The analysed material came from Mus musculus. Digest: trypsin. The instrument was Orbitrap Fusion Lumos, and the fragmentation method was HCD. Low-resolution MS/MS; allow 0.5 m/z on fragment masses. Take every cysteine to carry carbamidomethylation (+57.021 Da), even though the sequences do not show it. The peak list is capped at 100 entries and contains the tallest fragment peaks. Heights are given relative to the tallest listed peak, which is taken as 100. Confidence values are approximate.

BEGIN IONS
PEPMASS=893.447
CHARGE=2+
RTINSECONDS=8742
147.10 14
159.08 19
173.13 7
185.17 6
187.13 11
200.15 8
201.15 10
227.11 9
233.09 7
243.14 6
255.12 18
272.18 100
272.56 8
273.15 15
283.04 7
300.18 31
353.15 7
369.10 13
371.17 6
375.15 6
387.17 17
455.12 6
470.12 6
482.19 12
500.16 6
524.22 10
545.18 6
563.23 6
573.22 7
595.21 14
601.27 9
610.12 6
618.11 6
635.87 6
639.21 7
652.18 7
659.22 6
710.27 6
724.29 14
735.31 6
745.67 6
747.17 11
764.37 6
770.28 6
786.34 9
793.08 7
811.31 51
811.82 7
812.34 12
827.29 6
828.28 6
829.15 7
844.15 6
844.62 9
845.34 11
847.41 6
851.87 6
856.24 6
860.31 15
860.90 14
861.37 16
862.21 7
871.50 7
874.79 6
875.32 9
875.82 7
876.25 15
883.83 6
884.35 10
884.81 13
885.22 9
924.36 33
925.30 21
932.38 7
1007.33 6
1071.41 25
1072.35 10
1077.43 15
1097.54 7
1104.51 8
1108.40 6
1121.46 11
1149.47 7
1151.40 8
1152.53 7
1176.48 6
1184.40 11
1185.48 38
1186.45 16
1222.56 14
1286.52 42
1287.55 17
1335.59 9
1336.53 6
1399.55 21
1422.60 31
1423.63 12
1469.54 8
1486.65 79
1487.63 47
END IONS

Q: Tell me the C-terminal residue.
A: Lysine (K)

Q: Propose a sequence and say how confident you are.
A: WISLTNFISEATM[Oxidation]EK (probable, 90%)

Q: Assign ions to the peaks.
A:
  147.10 y1
  272.18 a2
  300.18 b2
  369.10 b3-H2O
  387.17 b3
  482.19 b4-H2O
  500.16 b4
  524.22 y4
  573.22 a5
  595.21 y5
  601.27 b5
  724.29 y6
  811.31 y7
  845.34 b7-NH3
  884.35 precursor-H2O++
  924.36 y8
  925.30 y8 isotope
  1071.41 y9
  1072.35 y9 isotope
  1185.48 y10
  1186.45 y10 isotope
  1286.52 y11
  1287.55 y11 isotope
  1335.59 a12
  1399.55 y12
  1469.54 y13-NH3
  1486.65 y13
  1487.63 y13 isotope

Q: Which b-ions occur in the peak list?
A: b2, b3, b4 and b5.

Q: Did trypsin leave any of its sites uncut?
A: No.

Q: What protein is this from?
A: Protein AAR2 homolog (Aar2, Q9D2V5), residues 133 to 147.